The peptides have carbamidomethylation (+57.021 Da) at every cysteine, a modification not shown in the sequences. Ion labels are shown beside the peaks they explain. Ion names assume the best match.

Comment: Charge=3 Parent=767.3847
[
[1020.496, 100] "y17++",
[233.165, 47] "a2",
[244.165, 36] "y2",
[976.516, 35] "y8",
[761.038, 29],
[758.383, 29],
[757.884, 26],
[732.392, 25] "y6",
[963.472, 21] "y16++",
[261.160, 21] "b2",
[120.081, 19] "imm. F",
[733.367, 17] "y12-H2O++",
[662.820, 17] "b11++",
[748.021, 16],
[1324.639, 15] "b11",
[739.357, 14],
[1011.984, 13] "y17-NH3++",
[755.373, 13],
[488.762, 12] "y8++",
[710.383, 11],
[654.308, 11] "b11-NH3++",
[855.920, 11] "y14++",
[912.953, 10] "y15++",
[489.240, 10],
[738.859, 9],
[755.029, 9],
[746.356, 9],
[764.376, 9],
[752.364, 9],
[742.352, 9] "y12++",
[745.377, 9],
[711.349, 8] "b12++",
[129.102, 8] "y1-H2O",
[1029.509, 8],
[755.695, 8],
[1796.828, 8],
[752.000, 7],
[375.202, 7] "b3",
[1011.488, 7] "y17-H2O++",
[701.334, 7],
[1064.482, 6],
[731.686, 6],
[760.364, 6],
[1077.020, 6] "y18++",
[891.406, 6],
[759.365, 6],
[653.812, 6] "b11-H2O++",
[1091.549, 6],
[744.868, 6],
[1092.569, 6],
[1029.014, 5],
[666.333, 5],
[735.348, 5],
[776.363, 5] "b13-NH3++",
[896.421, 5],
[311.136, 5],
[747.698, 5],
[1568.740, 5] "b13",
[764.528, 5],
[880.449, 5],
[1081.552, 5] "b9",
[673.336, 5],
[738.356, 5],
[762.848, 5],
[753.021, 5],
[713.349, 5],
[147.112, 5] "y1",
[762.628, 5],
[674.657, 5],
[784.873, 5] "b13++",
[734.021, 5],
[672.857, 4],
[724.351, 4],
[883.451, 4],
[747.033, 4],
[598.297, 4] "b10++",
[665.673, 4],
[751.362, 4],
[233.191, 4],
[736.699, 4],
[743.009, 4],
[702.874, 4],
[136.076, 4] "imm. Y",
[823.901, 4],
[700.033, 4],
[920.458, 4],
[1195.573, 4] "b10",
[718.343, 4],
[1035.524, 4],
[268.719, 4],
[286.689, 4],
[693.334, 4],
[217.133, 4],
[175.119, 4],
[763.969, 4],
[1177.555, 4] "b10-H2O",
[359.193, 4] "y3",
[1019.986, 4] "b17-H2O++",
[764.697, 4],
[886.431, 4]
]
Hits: {"FINTNARTYNEPFPYIDPK": 0.99}
Elemental formula: C107H154N26O31 | Monoisotopic mass: 2299.1273 Da | Precursor mass error: +2.1 ppm | Share of listed intensity explained: 52% | Residues whose order the peaks leave open: A6-R7, T8-Y9, P14-I16

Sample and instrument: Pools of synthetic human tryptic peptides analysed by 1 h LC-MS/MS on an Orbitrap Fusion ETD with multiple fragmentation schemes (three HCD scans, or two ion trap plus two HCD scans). Fragmentation = HCD. Source: synthetic peptides.